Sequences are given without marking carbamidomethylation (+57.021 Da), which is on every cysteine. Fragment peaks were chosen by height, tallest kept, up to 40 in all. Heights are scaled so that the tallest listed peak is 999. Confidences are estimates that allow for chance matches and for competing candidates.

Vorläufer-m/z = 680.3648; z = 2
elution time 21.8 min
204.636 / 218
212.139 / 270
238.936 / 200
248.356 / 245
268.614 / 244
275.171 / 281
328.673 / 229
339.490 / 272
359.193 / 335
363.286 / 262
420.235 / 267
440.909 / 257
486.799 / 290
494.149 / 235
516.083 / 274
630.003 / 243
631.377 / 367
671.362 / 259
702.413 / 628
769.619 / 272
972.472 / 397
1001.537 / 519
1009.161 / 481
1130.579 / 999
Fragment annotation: 212.139 (b2-H2O), 275.171 (y2), 359.193 (b3), 631.377 (y6), 671.362 (parent-H2O++), 702.413 (y7), 972.472 (b10), 1001.537 (y10), 1130.579 (y11)
Sequences that fit: {"TKEGNQATAALQK": 0.99}
Modified residues: none; Elemental formula: C56H98N18O21; Precursor mass error: -0.3 ppm; Cleavages seen: 6 of 12; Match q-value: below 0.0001; Organism: Chaetomium thermophilum

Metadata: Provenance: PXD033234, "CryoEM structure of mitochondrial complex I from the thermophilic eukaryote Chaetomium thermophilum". The sample originates from Thermochaetoides thermophila. Sample details: material: purified mitochondrial complex I. The peptides come from proteins digested with trypsin. Instrument = Orbitrap Fusion Lumos; fragmentation = HCD.